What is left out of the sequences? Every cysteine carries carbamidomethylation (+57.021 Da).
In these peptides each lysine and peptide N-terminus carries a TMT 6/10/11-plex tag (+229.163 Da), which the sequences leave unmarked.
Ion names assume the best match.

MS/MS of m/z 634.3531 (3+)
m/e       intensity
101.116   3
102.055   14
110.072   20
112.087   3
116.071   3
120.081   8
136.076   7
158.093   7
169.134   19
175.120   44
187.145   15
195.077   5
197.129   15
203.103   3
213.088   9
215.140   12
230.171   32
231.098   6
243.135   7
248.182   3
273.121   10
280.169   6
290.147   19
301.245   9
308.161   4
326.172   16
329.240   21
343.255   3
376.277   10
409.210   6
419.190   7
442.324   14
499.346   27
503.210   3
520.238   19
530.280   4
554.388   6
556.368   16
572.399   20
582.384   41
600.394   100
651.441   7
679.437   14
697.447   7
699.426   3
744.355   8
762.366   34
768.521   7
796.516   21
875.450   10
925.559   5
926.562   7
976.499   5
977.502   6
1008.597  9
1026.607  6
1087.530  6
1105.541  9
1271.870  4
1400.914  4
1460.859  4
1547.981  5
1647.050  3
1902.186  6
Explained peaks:
102.055,imm E
112.087,imm R-NH3
158.093,y(1)-NH3
169.134,internal PV-CO
175.120,y(1)
187.145,internal TI-CO
197.129,internal PV
203.103,internal ET-CO
213.088,internal ET-H2O
215.140,internal TI
230.171,cleaved tag
231.098,internal ET
243.135,internal IE
273.121,y(2)-NH3
290.147,y(2)
301.245,a(1)
308.161,y(5)-H2O 2+
326.172,internal PVE
329.240,b(1)
419.190,y(3)
442.324,b(2)
499.346,b(3)
503.210,y(4)-NH3
520.238,y(4)
572.399,a(4)
582.384,b(4)-H2O
600.394,b(4)
679.437,b(5)-H2O
697.447,b(5)
744.355,y(6)-H2O
762.366,y(6)
768.521,a(6)
796.516,b(6)
875.450,y(7)
925.559,b(7)
976.499,y(8)
1008.597,b(8)-H2O
1026.607,b(8)
1087.530,y(9)-H2O
1105.541,y(9)
Candidate sequences:
1. VLGTPVETIELTEDR (prob. 99%)
Modified residues: only the fixed ones
Molecular formula: C80[13C]4H142N19[15N]O29
Calculated mass: 1900.0356 Da
Error: +1.0 ppm
Explained intensity: 81%
Bond coverage: 13 of 14
Protein match: Multifunctional protein CAD (CAD, P27708)
Residues: 501-515
Taxon: Homo sapiens
Precursor neutral mass: 1900.037 Da

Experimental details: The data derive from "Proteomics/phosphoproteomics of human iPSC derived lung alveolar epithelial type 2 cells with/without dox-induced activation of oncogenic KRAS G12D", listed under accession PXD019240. The sample was sourced from Homo sapiens. The sample: strain: iPSC line with NKX2-1 GFP and SFTPC tdTomato reporters; material: iPSC-derived alveolar epithelial type 2 cells; genotype: doxycycline-inducible KRAS G12D in AAVS1; extract: whole proteome; tmt mix: doxycycline vs vehicle. Digestion protease: trypsin. Recorded on Q Exactive HF-X. Processing: isotope clusters collapsed and converted to charge 1; other peaks left as measured.